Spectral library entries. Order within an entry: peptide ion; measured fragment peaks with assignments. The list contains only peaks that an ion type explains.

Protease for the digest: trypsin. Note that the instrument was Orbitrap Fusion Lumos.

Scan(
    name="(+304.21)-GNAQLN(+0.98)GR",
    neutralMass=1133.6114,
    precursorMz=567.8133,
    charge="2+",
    peak_list=[(175.119, 7, "y1"), (215.114, 4, "y2-17"), (232.140, 100, "y2"), (329.156, 6, "y3-18"), (330.139, 7, "y3-17"), (347.167, 25, "y3"), (362.237, 3, "b1"), (443.225, 3, "y4-17"), (460.252, 3, "y4"), (476.280, 8, "b2"), (519.321, 3, "a3"), (547.316, 9, "b3"), (559.301, 7, "parent-17^2"), (647.381, 4, "a4"), (659.347, 3, "y6"), (675.374, 22, "b4"), (760.462, 3, "a5"), (788.457, 7, "b5"), (886.457, 2, "b6-17"), (903.485, 26, "b6")]
)
How sure: near certain

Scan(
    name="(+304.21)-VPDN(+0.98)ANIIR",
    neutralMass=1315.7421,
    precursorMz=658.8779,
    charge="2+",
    peak_list=[(288.202, 6, "y2"), (301.114, 6, "N(+0.98)AN internal"), (305.215, 18, "intact tag"), (376.287, 30, "a1"), (401.287, 8, "y3"), (404.283, 64, "b1"), (586.366, 100, "y5"), (616.362, 14, "b3"), (684.366, 8, "y6-17"), (701.392, 74, "y6"), (731.390, 17, "b4"), (896.447, 6, "y8-17"), (913.470, 59, "y8"), (916.475, 13, "b6")]
)
How sure: near certain

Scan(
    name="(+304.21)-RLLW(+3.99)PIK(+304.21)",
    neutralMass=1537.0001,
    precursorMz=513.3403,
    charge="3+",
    peak_list=[(231.161, 16, "b1^2"), (305.214, 14, "intact tag"), (439.282, 45, "b4^2"), (451.320, 100, "y1"), (487.808, 38, "b5^2"), (544.348, 24, "b6^2"), (557.372, 56, "b2-17"), (564.404, 25, "y2"), (661.456, 93, "y3"), (687.481, 40, "b3"), (834.504, 18, "y4-17"), (860.527, 20, "b4-17"), (877.555, 29, "b4")]
)
How sure: very likely

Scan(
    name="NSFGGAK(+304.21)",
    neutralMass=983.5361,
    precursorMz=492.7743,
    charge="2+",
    peak_list=[(120.081, 43, "imm. F"), (174.087, 17, "a2"), (184.072, 5, "b2-18"), (202.082, 21, "b2"), (205.097, 6, "FG internal"), (207.113, 11, "SF-28 internal"), (235.107, 3, "SF internal"), (262.118, 7, "FGG internal"), (305.214, 6, "intact tag"), (331.140, 12, "b3-18"), (332.123, 7, "b3-17"), (349.150, 13, "b3"), (451.321, 51, "y1"), (522.357, 21, "y2"), (579.379, 40, "y3"), (618.388, 1, "y4-18"), (636.401, 100, "y4"), (783.469, 16, "y5")]
)
How sure: near certain